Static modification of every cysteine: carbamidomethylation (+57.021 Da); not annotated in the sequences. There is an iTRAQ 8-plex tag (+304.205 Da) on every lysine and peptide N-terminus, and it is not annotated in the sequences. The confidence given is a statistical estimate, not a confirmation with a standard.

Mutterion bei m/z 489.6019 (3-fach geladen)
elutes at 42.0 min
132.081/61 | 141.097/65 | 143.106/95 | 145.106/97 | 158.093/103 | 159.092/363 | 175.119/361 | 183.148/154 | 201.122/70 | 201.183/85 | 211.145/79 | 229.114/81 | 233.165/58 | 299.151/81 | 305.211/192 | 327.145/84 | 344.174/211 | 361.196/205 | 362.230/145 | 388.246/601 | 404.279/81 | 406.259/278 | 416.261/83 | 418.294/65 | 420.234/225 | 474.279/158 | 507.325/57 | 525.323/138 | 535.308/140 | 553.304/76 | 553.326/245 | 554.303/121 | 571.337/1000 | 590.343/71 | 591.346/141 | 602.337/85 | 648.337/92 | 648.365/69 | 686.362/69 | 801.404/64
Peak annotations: 158.093 y1-NH3+, 159.092 immonium W, 175.119 y1+, 183.148 PI-CO internal, 211.145 PI internal, 305.211 whole tag, 344.174 y2-NH3+, 361.196 y2+, 406.259 b1+, 474.279 y3+, 525.323 a2+, 535.308 b2-H2O+, 553.326 b2+, 554.303 y4-NH3+, 571.337 y4+, 686.362 y5+, 801.404 y6+
Best hit: TFLDDPIWR, 0.99
Modifications: only the fixed ones
Elemental formula: C62[13C]7H103N16[15N]O18
Theoretical neutral mass: 1465.7872 Da
Matched intensity: 60%
Bond coverage: 8 of 8
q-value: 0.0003
Organism: Felis catus

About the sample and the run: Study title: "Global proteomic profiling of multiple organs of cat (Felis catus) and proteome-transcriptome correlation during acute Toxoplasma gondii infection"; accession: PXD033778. Sample origin: Felis catus. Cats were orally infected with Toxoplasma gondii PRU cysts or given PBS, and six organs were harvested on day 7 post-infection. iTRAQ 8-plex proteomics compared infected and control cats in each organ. The enzyme used for digestion was trypsin. Which instrument? TripleTOF 5600.